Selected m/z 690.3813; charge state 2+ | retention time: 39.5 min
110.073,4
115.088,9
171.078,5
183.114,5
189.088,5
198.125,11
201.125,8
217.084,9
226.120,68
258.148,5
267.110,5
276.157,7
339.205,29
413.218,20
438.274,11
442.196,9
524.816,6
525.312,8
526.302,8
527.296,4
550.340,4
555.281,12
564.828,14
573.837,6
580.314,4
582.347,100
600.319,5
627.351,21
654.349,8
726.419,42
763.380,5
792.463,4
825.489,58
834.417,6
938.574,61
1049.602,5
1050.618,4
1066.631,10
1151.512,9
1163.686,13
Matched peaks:
276.157,y2 +EK
413.218,y3 +H
526.302,y4 +L
627.351,y5 +T
726.419,y6 +V
825.489,y7 +V
938.574,y8 +L
1066.631,y9 +Q
1163.686,y10 +P
582.347,y10++
217.084,b2 +TD
442.196,b4 +PQ
555.281,b5 +L
654.349,b6 +V
258.148,y2-H2O
1049.602,y9-NH3
524.816,y9-H2O++
525.312,y9-NH3++
573.837,y10-NH3++
189.088,a2
183.114,internal VT-H2O
198.125,internal PQ-CO
201.125,internal VT
226.120,internal PQ
267.110,internal HE
339.205,internal PQL
438.274,internal PQLV
110.073,imm H
ID: TDPQLVVTLHEK (very high)
Chemical formula: C61H102N16O20; Theoretical neutral mass: 1378.7456 Da; Protein match: Platelet-derived growth factor receptor beta (PDGFRB, P09619); Location: 152-163; Organism: Homo sapiens; Measured neutral mass: 1378.748 Da
Looks chimeric with: EVDSDAYYVYR, charge 2, m/z 690.31; its peaks: y4 600.319, y5 763.380, y6 834.417, y9 1151.512

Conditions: Sample origin: Homo sapiens. Fragmentation: HCD.